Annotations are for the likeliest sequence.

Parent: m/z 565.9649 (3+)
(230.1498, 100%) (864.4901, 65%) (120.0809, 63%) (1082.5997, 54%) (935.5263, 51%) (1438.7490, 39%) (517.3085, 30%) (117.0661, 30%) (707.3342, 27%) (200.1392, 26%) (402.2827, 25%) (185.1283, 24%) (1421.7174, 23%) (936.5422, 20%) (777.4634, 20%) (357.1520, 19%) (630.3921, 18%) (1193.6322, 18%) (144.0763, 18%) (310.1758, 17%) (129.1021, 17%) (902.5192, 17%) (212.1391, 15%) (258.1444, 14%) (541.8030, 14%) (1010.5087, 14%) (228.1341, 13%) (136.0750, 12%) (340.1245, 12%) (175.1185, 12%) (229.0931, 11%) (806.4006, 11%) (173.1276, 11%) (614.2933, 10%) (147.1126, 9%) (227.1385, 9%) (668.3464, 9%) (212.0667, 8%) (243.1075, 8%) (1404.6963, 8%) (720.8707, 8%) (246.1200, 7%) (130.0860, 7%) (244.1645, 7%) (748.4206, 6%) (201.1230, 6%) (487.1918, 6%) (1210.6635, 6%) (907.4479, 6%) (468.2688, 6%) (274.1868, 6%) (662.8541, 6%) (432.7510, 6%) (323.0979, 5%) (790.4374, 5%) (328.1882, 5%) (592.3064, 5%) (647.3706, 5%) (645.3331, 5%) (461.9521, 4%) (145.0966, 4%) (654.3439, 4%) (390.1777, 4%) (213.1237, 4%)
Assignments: 175.12 y1 | 274.19 y2 | 402.28 y3 | 517.31 y4 | 630.39 y5 | 777.46 y6 | 864.49 y7 | 432.75 y7^2 | 935.53 y8 | 468.27 y8^2 | 1082.60 y9 | 541.80 y9^2 | 1210.66 y10 | 662.85 y11^2 | 1438.75 y12 | 258.14 b2 | 614.29 b5 | 1193.63 y10-17 | 654.34 y11-17^2 | 1421.72 y12-17 | 1404.70 b12-18 | 117.07 a1 | 230.15 a2 | 200.14 internal-LN-28 | 228.13 internal-LN | 229.09 internal-NN | 243.11 internal-NQ | 357.15 internal-NNQ | 390.18 internal-NQF | 120.08 imm F
Hits:
#1 [Carbamidomethyl]-SLNNQFASFIDKVR, uncertain

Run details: The biological material was derived from Flavobacterium johnsoniae. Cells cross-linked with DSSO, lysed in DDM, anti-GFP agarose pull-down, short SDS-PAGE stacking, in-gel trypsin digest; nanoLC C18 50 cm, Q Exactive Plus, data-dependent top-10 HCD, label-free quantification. Sample conditions: strain: CJ1827 (streptomycin-resistant derivative of ATCC 17061); material: cell lysate; medium: Casitone Yeast Extract (CYE); extract: anti-GFP co-immunoprecipitation after DSSO cross-linking. The peptides result from digestion with trypsin. Mass spectrometer: Q Exactive Plus. Peaks come from MaxQuant's processed lists, in which most multiply charged fragments are given as 1+.